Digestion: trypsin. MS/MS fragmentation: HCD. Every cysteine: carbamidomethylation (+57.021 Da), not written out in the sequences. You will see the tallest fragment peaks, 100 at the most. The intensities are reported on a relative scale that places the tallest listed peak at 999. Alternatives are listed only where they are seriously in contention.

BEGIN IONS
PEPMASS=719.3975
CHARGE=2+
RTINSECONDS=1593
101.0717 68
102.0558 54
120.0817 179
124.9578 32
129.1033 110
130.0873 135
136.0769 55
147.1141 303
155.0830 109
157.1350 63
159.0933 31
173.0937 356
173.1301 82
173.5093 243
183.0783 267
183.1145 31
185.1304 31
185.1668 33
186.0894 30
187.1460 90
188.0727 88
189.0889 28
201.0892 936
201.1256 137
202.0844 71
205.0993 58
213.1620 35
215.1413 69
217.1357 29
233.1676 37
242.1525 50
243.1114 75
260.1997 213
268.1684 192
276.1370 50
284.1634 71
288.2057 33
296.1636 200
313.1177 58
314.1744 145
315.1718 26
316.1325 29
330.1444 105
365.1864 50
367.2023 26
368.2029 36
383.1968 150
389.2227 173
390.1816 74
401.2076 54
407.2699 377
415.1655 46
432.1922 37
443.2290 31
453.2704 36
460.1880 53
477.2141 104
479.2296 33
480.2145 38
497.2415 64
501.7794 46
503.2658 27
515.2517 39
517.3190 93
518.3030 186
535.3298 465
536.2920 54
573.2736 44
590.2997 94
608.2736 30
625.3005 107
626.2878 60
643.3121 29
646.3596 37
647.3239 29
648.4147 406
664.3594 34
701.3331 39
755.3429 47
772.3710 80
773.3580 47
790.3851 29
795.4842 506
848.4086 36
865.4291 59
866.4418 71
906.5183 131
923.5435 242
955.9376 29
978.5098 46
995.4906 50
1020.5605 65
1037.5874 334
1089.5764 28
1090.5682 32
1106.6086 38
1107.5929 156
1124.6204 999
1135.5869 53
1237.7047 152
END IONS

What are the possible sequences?
EAISNQFIQFLK
Est. probability: 0.99

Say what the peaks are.
101.0717 Q immonium, 102.0558 a1, 120.0817 F immonium, 129.1033 y1-H2O, 130.0873 y1-NH3, 147.1141 y1, 157.1350 int. AI-CO, 173.0937 a2, 173.1301 int. IS-CO, 183.0783 b2-H2O, 183.1145 int. IS-H2O, 185.1304 int. AI, 201.0892 b2, 201.1256 int. IS, 202.0844 int. SN, 242.1525 int. IQ, 243.1114 int. NQ, 260.1997 y2, 276.1370 int. QF, 296.1636 b3-H2O, 314.1744 b3, 315.1718 int. ISN, 330.1444 int. SNQ, 383.1968 b4-H2O, 389.2227 int. QFI, 390.1816 int. NQF, 401.2076 b4, 407.2699 y3, 443.2290 int. ISNQ, 477.2141 int. SNQF, 497.2415 b5-H2O, 503.2658 int. NQFI, 515.2517 b5, 517.3190 y4-H2O, 518.3030 y4-NH3, 535.3298 y4, 536.2920 int. FIQF, 625.3005 b6-H2O, 626.2878 b6-NH3, 643.3121 b6, 646.3596 y11-NH3^2+, 648.4147 y5, 772.3710 b7-H2O, 773.3580 b7-NH3, 790.3851 b7, 795.4842 y6, 906.5183 y7-NH3, 923.5435 y7, 1020.5605 y8-NH3, 1037.5874 y8, 1106.6086 y9-H2O, 1107.5929 y9-NH3, 1124.6204 y9, 1237.7047 y10